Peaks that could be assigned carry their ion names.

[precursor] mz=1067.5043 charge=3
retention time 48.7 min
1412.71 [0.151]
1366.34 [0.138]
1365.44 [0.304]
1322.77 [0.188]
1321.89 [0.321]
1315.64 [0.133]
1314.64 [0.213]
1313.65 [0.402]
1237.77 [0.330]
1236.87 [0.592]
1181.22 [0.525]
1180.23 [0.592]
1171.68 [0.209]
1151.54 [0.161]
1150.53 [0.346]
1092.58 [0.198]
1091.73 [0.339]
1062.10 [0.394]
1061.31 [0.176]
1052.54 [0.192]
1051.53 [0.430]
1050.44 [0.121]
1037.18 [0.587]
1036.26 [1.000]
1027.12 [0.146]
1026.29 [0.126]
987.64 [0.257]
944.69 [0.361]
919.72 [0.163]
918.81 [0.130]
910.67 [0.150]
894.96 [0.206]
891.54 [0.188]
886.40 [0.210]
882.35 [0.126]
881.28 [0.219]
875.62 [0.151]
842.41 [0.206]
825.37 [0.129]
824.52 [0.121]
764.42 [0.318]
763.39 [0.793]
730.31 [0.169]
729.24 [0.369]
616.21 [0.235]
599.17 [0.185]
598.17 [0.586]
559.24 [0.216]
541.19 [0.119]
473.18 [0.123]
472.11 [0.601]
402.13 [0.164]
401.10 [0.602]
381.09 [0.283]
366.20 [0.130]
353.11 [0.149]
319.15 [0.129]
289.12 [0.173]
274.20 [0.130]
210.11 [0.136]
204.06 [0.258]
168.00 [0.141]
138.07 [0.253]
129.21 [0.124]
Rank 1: unidentified

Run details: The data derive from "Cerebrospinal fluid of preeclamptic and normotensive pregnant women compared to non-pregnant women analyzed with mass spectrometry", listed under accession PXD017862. Taxon: Homo sapiens. Recorded for this sample: material: cerebrospinal fluid. The sample was digested using trypsin. How were the spectra acquired? On Orbitrap Fusion Lumos, using HCD. Low-resolution MS/MS; allow 0.5 m/z on fragment masses.